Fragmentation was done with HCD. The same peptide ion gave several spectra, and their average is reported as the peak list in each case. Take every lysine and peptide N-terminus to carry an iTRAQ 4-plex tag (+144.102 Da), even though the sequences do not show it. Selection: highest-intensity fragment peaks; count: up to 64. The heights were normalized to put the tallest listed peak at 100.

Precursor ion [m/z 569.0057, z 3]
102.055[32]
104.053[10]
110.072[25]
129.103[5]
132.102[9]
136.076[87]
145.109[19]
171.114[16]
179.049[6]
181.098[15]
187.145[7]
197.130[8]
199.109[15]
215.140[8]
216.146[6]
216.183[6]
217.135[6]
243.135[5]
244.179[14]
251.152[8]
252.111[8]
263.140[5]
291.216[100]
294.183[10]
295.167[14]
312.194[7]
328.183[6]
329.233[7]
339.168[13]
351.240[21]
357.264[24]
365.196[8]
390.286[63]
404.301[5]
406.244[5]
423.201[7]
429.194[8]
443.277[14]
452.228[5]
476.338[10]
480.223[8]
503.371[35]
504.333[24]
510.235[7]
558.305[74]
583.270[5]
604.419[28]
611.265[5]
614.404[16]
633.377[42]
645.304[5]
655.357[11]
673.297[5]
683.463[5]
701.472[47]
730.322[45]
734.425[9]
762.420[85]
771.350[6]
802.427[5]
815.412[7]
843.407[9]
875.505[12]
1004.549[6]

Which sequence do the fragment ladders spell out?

The precursor m/z of 569.0057 at charge 3+ translates to a neutral mass of 1703.995 Da.

y ladder (C-terminus first), start = water + proton (19.018):
y1 291.216: +272.198 = K(+144.10)
y2 390.286: +99.070 = V
y3 503.371: +113.085 = L/I
y4 604.419: +101.048 = T
y5 701.472: +97.053 = P
Between the last y ion and the whole peptide (MH+): 1003.53 = an open gap

The b series is read from the N-terminus and starts from a proton (1.007):
b1 244.179: +243.172 = V with the terminal +144.10
b2 357.264: +113.085 = L/I
b3 504.333: +147.069 = F
b4 633.377: +129.044 = E
b5 762.420: +129.043 = E
b6 875.505: +113.085 = L/I
b7 1004.549: +129.044 = E

Match: VLFEEIEPTLVK, calculated mass 1703.995 Da. Note that the steps do not separate L from I.

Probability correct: 0.99
Peak annotations: 291.22 [y1], 390.29 [y2], 503.37 [y3], 604.42 [y4], 701.47 [y5], 351.24 [y5(2+)], 244.18 [b1], 357.26 [b2], 504.33 [b3], 633.38 [b4], 762.42 [b5], 875.51 [b6], 1004.55 [b7], 683.46 [y5-H2O], 216.18 [a1], 476.34 [a3], 734.43 [a5], 171.11 [internal PT-CO], 181.10 [internal PT-H2O], 187.15 [internal TL-CO], 197.13 [internal TL-H2O], 199.11 [internal PT], 215.14 [internal TL], 243.14 [internal EI], 294.18 [internal PTL-H2O], 312.19 [internal PTL], 102.06 [imm E], 145.11 [tag ion]